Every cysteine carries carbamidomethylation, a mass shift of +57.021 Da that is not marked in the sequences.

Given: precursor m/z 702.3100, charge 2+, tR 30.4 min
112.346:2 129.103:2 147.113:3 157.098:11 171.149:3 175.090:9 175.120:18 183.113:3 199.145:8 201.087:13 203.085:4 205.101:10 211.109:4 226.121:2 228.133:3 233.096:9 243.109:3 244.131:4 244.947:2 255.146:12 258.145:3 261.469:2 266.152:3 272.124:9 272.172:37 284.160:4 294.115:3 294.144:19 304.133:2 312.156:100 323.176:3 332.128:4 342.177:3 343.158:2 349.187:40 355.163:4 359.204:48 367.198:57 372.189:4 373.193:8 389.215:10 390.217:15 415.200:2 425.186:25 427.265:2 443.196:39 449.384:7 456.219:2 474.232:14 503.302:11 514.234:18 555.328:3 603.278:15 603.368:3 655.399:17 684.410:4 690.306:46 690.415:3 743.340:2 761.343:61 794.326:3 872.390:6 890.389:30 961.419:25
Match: (pyro)-QVTMAEASEDSPR, firm, 99%
Precursor mass error: +1.4 ppm
Matched intensity: 70%
Bonds covered: 11 of 12
Species: Homo sapiens
Precursor neutral mass: 1402.605 Da
What each peak is: 312.156: b3 | 761.343: y7 | 359.204: y3 | 690.306: y6 | 443.196: b4 | 272.172: y2 | 890.389: y8 | 425.186: b4-H2O | 961.419: y9 | 294.144: b3-H2O | 514.234: b5 | 175.120: y1 | 603.278: y5 | 474.232: y4 | 201.087: internal AE | 255.146: y2-NH3 | 205.101: internal TM-CO | 272.124: internal AEA | 233.096: internal TM | 175.090: internal MA-CO | 332.128: internal MAE | 211.109: b2 | 203.085: internal MA | 284.160: a3 | 183.113: a2 | 342.177: y3-NH3 | 304.133: internal TMA | 456.219: y4-H2O | 743.340: y7-H2O | 415.200: a4

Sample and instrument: The analysed material came from Homo sapiens. The enzyme used for digestion was trypsin. Method used for fragmentation: HCD.